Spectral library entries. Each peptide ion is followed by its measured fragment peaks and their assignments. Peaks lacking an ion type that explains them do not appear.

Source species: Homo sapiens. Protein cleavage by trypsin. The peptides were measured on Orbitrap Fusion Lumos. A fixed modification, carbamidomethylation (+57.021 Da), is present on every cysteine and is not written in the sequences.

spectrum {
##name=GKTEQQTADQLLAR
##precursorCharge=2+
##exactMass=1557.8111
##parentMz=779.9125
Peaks
m_z:887.493 relInt:100 annotation:y8; m_z:1015.552 relInt:75 annotation:y9; m_z:1143.610 relInt:69 annotation:y10; m_z:1373.699 relInt:60 annotation:y12; m_z:771.404 relInt:59 annotation:parent-17(2+); m_z:1272.651 relInt:53 annotation:y11;
m_z:600.382 relInt:53 annotation:y5; m_z:186.123 relInt:53 annotation:b2; m_z:786.446 relInt:52 annotation:y7; m_z:770.907 relInt:45 annotation:parent-18(2+); m_z:715.409 relInt:33 annotation:y6; m_z:175.119 relInt:23 annotation:y1;
m_z:998.530 relInt:23 annotation:y9-17; m_z:246.156 relInt:23 annotation:y2; m_z:959.443 relInt:20 annotation:b9; m_z:1126.586 relInt:20 annotation:y10-17; m_z:416.213 relInt:20 annotation:b4; m_z:359.239 relInt:19 annotation:y3;
m_z:287.171 relInt:19 annotation:b3; m_z:398.203 relInt:16 annotation:b4-18; m_z:1355.688 relInt:14 annotation:y12-18; m_z:544.273 relInt:13 annotation:b5; m_z:672.330 relInt:13 annotation:b6; m_z:751.400 relInt:12 annotation:y13(2+);
m_z:269.160 relInt:11 annotation:b3-18; m_z:472.323 relInt:10 annotation:y4; m_z:997.542 relInt:10 annotation:y9-18; m_z:231.097 relInt:9 annotation:internal TE; m_z:563.302 relInt:8 annotation:y10-18(2+); m_z:359.156 relInt:8 annotation:internal TEQ;
m_z:1313.671 relInt:8 annotation:b12; m_z:527.245 relInt:7 annotation:b5-17; m_z:1384.700 relInt:7 annotation:b13; m_z:526.263 relInt:7 annotation:b5-18; m_z:1255.637 relInt:7 annotation:y11-17; m_z:1200.586 relInt:7 annotation:b11;
m_z:1254.640 relInt:6 annotation:y11-18; m_z:654.319 relInt:6 annotation:b6-18; m_z:844.414 relInt:6 annotation:b8; m_z:773.379 relInt:6 annotation:b7; m_z:169.097 relInt:6 annotation:b2-17; m_z:203.102 relInt:5 annotation:internal TE-28;
m_z:1087.493 relInt:5 annotation:b10; m_z:755.371 relInt:5 annotation:b7-18; m_z:257.124 relInt:5 annotation:internal QQ; m_z:678.349 relInt:5 annotation:y12-18(2+); m_z:1125.598 relInt:5 annotation:y10-18; m_z:341.145 relInt:4 annotation:internal TEQ-18;
m_z:487.214 relInt:4 annotation:internal TEQQ; m_z:583.355 relInt:4 annotation:y5-17; m_z:942.417 relInt:4 annotation:b9-17
}
Match probability: 99%

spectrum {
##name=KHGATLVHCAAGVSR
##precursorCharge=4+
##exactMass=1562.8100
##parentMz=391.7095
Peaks
m_z:418.241 relInt:100 annotation:y4; m_z:262.151 relInt:86 annotation:y2; m_z:110.071 relInt:76 annotation:Imm-H; m_z:489.278 relInt:33 annotation:y5; m_z:175.119 relInt:33 annotation:y1; m_z:720.345 relInt:30 annotation:y7;
m_z:133.043 relInt:24 annotation:Imm-C(cam); m_z:429.205 relInt:23 annotation:y8(2+); m_z:560.315 relInt:23 annotation:y6; m_z:422.743 relInt:21 annotation:b8(2+); m_z:245.124 relInt:21 annotation:y2-17; m_z:361.219 relInt:20 annotation:y3;
m_z:237.135 relInt:14 annotation:internal VH; m_z:502.759 relInt:13 annotation:b9(2+); m_z:707.420 relInt:12 annotation:b7; m_z:249.135 relInt:10 annotation:b2-17; m_z:158.092 relInt:9 annotation:y1-17; m_z:266.161 relInt:9 annotation:b2;
m_z:538.277 relInt:9 annotation:b10(2+); m_z:305.171 relInt:8 annotation:b3-18; m_z:857.404 relInt:8 annotation:y8; m_z:377.192 relInt:7 annotation:b4-17; m_z:298.096 relInt:7 annotation:internal HC; m_z:397.165 relInt:7 annotation:internal VHC;
m_z:195.087 relInt:7 annotation:internal HG; m_z:608.353 relInt:6 annotation:b6; m_z:400.230 relInt:6 annotation:y4-18; m_z:239.132 relInt:6 annotation:b5-18(2+); m_z:335.508 relInt:6 annotation:b9(3+); m_z:494.244 relInt:6 annotation:b9-17(2+);
m_z:414.232 relInt:6 annotation:b8-17(2+)
}
Match probability: 99%

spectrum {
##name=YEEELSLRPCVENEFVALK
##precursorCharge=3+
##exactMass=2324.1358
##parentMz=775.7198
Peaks
m_z:136.076 relInt:100 annotation:Imm-Y; m_z:265.118 relInt:98 annotation:a2; m_z:1017.023 relInt:90 annotation:y17(2+); m_z:293.113 relInt:68 annotation:b2; m_z:831.439 relInt:53 annotation:y14(2+); m_z:887.981 relInt:41 annotation:y15(2+);
m_z:952.502 relInt:35 annotation:y16(2+); m_z:1081.544 relInt:25 annotation:y18(2+); m_z:331.234 relInt:22 annotation:y3; m_z:260.197 relInt:17 annotation:y2; m_z:422.156 relInt:17 annotation:b3; m_z:147.113 relInt:16 annotation:y1;
m_z:259.092 relInt:14 annotation:internal EE; m_z:787.923 relInt:13 annotation:y13(2+); m_z:120.081 relInt:12 annotation:Imm-F; m_z:731.380 relInt:11 annotation:y12(2+); m_z:1305.652 relInt:10 annotation:y11; m_z:1008.018 relInt:10 annotation:y17-18(2+);
m_z:551.198 relInt:9 annotation:b4; m_z:129.102 relInt:9 annotation:y1-18; m_z:1072.541 relInt:7 annotation:y18-18(2+); m_z:430.302 relInt:7 annotation:y4; m_z:241.082 relInt:7 annotation:internal EE-18; m_z:577.372 relInt:6 annotation:y5;
m_z:130.086 relInt:6 annotation:y1-17; m_z:943.999 relInt:6 annotation:y16-18(2+)+i; m_z:820.458 relInt:5 annotation:y7; m_z:388.135 relInt:5 annotation:internal EEE; m_z:949.503 relInt:4 annotation:y8; m_z:943.498 relInt:4 annotation:y16-18(2+);
m_z:653.831 relInt:4 annotation:y11(2+)+i; m_z:370.125 relInt:4 annotation:internal EEE-18; m_z:372.176 relInt:4 annotation:internal EEL; m_z:1020.502 relInt:4 annotation:b8; m_z:231.098 relInt:4 annotation:internal EE-28; m_z:201.123 relInt:3 annotation:internal LS;
m_z:653.331 relInt:3 annotation:y11(2+)
}
Match probability: 99%

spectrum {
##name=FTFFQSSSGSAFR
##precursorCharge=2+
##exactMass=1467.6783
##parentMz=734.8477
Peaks
m_z:798.374 relInt:100 annotation:y8; m_z:926.432 relInt:80 annotation:y9; m_z:120.081 relInt:72 annotation:Imm-F; m_z:1073.500 relInt:65 annotation:y10; m_z:378.182 relInt:40 annotation:b3-18; m_z:711.342 relInt:39 annotation:y7;
m_z:231.112 relInt:33 annotation:b2-18; m_z:221.128 relInt:31 annotation:a2; m_z:1220.568 relInt:29 annotation:y11; m_z:249.123 relInt:25 annotation:b2; m_z:267.149 relInt:18 annotation:internal FF-28; m_z:624.309 relInt:17 annotation:y6;
m_z:909.409 relInt:17 annotation:y9-17; m_z:396.192 relInt:13 annotation:b3; m_z:175.119 relInt:13 annotation:y1; m_z:537.280 relInt:12 annotation:y5; m_z:908.419 relInt:11 annotation:y9-18; m_z:295.144 relInt:11 annotation:internal FF;
m_z:276.134 relInt:9 annotation:internal FQ; m_z:454.714 relInt:8 annotation:y9-18(2+); m_z:423.203 relInt:7 annotation:internal FFQ
}
Match probability: 99%

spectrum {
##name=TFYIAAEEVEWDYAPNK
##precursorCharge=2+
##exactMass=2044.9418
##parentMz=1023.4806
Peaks
m_z:358.208 relInt:100 annotation:y3; m_z:249.123 relInt:89 annotation:b2; m_z:412.187 relInt:71 annotation:b3; m_z:136.076 relInt:60 annotation:Imm-Y; m_z:221.128 relInt:55 annotation:a2; m_z:429.245 relInt:38 annotation:y4;
m_z:1521.685 relInt:33 annotation:y13; m_z:1450.655 relInt:31 annotation:y12; m_z:592.308 relInt:26 annotation:y5; m_z:120.081 relInt:24 annotation:Imm-F; m_z:1379.612 relInt:23 annotation:y11; m_z:893.419 relInt:23 annotation:y7;
m_z:249.159 relInt:21 annotation:internal YI-28; m_z:212.103 relInt:20 annotation:internal PN; m_z:1250.567 relInt:20 annotation:y10; m_z:1121.529 relInt:19 annotation:y9; m_z:129.102 relInt:19 annotation:y1-18; m_z:707.339 relInt:18 annotation:y6;
m_z:277.154 relInt:16 annotation:internal YI; m_z:147.113 relInt:13 annotation:y1; m_z:261.156 relInt:12 annotation:y2; m_z:159.091 relInt:12 annotation:Imm-W; m_z:311.138 relInt:10 annotation:internal FY; m_z:525.271 relInt:9 annotation:b4;
m_z:1634.768 relInt:9 annotation:y14; m_z:578.297 relInt:9 annotation:b5-18; m_z:340.196 relInt:9 annotation:y3-18; m_z:341.182 relInt:8 annotation:y3-17; m_z:185.129 relInt:7 annotation:internal IA; m_z:649.335 relInt:5 annotation:b6-18;
m_z:568.312 relInt:5 annotation:a5; m_z:596.307 relInt:5 annotation:b5; m_z:244.129 relInt:5 annotation:y2-17; m_z:348.190 relInt:5 annotation:internal YIA
}
Match probability: 99%